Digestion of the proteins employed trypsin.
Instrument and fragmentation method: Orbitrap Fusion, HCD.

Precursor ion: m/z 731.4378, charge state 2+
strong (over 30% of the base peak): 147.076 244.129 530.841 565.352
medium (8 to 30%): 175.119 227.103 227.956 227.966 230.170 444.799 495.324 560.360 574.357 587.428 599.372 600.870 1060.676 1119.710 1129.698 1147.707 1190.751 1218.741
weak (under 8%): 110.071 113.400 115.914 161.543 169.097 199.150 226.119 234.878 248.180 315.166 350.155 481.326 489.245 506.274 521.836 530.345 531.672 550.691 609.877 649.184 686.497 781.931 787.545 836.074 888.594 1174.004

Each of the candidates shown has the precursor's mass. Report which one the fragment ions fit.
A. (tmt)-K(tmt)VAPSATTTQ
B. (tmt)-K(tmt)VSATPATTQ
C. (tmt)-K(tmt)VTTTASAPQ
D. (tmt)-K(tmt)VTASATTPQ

(C)

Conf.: 0.99
Assigned peaks: y1 at 147.076; int(AP) at 169.097; y2-H2O at 226.119; y2-NH3 at 227.103; whole tag at 230.170; y2 at 244.129; y3 at 315.166; b5++ at 495.324; b6-H2O++ at 521.836; b6++ at 530.841; b7-H2O++ at 565.352; b7++ at 574.357; b1 at 587.428; b8-H2O++ at 600.870; b8++ at 609.877; b2 at 686.497; b3 at 787.545; b4 at 888.594; b6 at 1060.676; a7 at 1119.710; b7-H2O at 1129.698; b7 at 1147.707; a8 at 1190.751; b8 at 1218.741